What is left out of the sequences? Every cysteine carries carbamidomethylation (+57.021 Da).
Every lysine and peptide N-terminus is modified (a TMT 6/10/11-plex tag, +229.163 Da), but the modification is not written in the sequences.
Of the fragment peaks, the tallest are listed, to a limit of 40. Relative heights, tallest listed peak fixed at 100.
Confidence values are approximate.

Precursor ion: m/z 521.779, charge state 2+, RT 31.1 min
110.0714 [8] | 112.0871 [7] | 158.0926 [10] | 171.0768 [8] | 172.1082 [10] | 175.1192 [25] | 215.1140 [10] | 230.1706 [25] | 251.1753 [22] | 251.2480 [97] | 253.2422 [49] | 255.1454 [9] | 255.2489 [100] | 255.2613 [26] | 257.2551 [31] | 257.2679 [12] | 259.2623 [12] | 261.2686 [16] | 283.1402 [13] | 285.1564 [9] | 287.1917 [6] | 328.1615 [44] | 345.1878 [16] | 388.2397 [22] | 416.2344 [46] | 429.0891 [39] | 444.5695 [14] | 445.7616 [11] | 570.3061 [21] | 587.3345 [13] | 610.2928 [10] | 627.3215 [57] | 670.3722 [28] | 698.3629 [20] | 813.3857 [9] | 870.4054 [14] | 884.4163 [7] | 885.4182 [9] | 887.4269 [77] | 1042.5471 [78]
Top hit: GEGQP[+15.9949]GPR, probability 60% or other, probability 40%
Neutral mass: 1041.543 Da
Peak labels: prec (1042.5471); y6 (627.3215); b2 (416.2344); y1 (175.1192); cleaved tag (230.1706); a2 (388.2397); y6-NH3 (610.2928); y1-NH3 (158.0926); y2-NH3 (255.1454); Imm-R-NH3 (112.0871); b1 (287.1917)

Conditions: The material is from Cyprinodon variegatus. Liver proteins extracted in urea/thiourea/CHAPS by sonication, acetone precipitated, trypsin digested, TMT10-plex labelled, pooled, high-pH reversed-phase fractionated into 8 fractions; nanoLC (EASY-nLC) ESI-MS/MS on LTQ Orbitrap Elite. Conditions of this sample: run type: fraction series; material: liver; sex: male; TMT mix: 5 ethinyl estradiol 100 ng/L pools and 5 solvent control (DMSO) pools; time: 7 days exposure. Protein digestion was performed with trypsin. What were the spectra measured on? LTQ Orbitrap Elite.